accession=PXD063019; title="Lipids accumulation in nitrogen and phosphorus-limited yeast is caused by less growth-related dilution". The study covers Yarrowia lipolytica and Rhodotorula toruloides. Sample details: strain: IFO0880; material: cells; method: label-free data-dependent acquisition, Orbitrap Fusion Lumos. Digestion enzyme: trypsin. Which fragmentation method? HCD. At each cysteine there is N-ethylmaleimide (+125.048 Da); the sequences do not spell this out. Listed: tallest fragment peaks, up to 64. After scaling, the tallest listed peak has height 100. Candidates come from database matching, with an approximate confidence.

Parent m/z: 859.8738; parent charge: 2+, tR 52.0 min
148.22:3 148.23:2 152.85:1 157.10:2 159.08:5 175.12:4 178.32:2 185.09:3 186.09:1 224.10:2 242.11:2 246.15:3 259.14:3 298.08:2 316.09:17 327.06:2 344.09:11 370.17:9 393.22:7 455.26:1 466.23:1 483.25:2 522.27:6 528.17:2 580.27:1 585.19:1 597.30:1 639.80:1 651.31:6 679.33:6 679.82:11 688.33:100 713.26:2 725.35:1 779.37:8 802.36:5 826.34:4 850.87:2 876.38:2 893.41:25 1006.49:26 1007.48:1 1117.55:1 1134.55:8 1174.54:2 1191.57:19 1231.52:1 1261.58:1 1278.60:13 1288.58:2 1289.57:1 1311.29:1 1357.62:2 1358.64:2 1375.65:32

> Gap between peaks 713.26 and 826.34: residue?
It works out to 113.08, which fits leucine or isoleucine (L/I) (residue mass 113.08).

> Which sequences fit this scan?
DCPSGQLNQEEFAR
Match confidence: very high

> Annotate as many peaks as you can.
157.10 internal PS-CO | 175.12 y1 | 185.09 internal PS | 186.09 internal GQ | 224.10 internal PSG-H2O | 242.11 internal PSG | 246.15 y2 | 316.09 a2 | 344.09 b2 | 370.17 internal PSGQ | 393.22 y3 | 483.25 internal PSGQL | 522.27 y4 | 528.17 b4 | 585.19 b5 | 597.30 internal PSGQLN | 639.80 y11 2+ | 651.31 y5 | 679.33 y12-H2O 2+ | 679.82 y12-NH3 2+ | 688.33 y12 2+ | 713.26 b6 | 779.37 y6 | 802.36 y13 2+ | 826.34 b7 | 850.87 precursor-H2O 2+ | 876.38 y7-NH3 | 893.41 y7 | 1006.49 y8 | 1134.55 y9 | 1174.54 y10-NH3 | 1191.57 y10 | 1261.58 y11-NH3 | 1278.60 y11 | 1358.64 y12-NH3 | 1375.65 y12

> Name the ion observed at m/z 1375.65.
Ion y12 is the peak at m/z 1375.65: the last 12 residues (PSGQLNQEEFAR), charge 1+.

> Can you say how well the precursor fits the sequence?
The error is -2.1 ppm relative to the theoretical m/z of 859.8756.